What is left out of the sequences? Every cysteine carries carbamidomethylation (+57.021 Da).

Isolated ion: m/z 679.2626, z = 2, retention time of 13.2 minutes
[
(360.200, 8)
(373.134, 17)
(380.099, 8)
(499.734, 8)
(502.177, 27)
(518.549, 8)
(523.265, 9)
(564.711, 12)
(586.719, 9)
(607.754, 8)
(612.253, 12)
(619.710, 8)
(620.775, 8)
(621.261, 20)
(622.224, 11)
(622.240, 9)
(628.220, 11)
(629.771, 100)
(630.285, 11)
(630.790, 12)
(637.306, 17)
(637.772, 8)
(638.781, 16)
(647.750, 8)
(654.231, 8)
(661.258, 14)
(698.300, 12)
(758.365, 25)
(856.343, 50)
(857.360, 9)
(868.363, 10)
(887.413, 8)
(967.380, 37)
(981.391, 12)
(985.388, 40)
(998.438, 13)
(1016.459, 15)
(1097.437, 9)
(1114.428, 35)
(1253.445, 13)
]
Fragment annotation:
856.34: y7+
985.39: y8+ +E
1114.43: y9+ +E
622.24: y10++ +E
373.13: b3+ +NEE
502.18: b4+ +E
758.37: y7-H3PO4+
887.41: y8-H3PO4+
967.38: y8-H2O+
1016.46: y9-H3PO4+
Possible identities:
1. NEEEGNS(ph)EEIK - high, 90%
Mods: phosphorylation on S7
Monoisotopic mass: 1356.5082 Da
Explained intensity: 39%
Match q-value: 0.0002
Protein: CAAX prenyl protease 1 homolog (ZMPSTE24, O75844)
Position in protein: 304-314
Protein's organism: Homo sapiens
Observed mass: 1356.511 Da

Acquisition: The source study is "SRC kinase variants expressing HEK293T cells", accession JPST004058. The material is from Homo sapiens. Proteins were digested with trypsin.